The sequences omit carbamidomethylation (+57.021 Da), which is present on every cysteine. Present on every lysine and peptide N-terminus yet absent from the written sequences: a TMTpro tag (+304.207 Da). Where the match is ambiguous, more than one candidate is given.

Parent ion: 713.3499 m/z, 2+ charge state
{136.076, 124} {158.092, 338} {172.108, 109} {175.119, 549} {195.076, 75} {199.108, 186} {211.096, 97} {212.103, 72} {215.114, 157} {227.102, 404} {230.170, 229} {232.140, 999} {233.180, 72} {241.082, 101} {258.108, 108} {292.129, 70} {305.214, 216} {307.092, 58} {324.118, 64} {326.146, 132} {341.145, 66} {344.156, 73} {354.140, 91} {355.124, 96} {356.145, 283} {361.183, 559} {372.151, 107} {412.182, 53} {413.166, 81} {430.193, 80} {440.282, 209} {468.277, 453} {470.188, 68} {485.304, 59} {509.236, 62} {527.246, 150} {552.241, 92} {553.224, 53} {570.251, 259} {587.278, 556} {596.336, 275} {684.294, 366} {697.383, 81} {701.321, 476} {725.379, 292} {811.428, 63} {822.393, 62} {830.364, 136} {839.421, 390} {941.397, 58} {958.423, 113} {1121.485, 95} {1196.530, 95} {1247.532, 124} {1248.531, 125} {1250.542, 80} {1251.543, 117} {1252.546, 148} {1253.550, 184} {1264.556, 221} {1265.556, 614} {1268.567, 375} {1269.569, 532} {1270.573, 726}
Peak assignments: 136.076: immonium Y | 158.092: y1-NH3 | 175.119: y1 | 199.108: PE-CO internal | 212.103: NP internal | 215.114: y2-NH3 | 227.102: PE internal | 232.140: y2 | 258.108: QE internal | 305.214: whole tag | 341.145: ENP internal | 344.156: y3-NH3 | 354.140: QEN-H2O internal | 356.145: PEE internal | 361.183: y3 | 372.151: QEN internal | 413.166: PEEG internal | 440.282: a1 | 468.277: b1 | 470.188: ENPE internal | 570.251: y5-NH3 | 587.278: y5 | 596.336: b2 | 684.294: y6-NH3 | 697.383: a3 | 701.321: y6 | 725.379: b3 | 811.428: a4 | 822.393: b4-NH3 | 830.364: y7 | 839.421: b4 | 941.397: y8-NH3 | 958.423: y8
Best hit: YQENPEEGR - confident, 99%
Calculated mass: 1424.6857 Da
Intensity explained: 62%
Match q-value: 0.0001
From protein: Flavin-containing monooxygenase (Fmo5, A6K3B5)
Protein positions: 44-52
Order not shown by the fragments: P5-E6

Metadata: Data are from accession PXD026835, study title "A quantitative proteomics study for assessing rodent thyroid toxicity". The sample analysed here came from Rattus norvegicus. Experimental condition: strain: Wistar (RjHan:WI), male; material: liver; fraction: 2. Peptides were generated by digestion with trypsin. Precursors were fragmented using HCD; instrument: Q Exactive HF.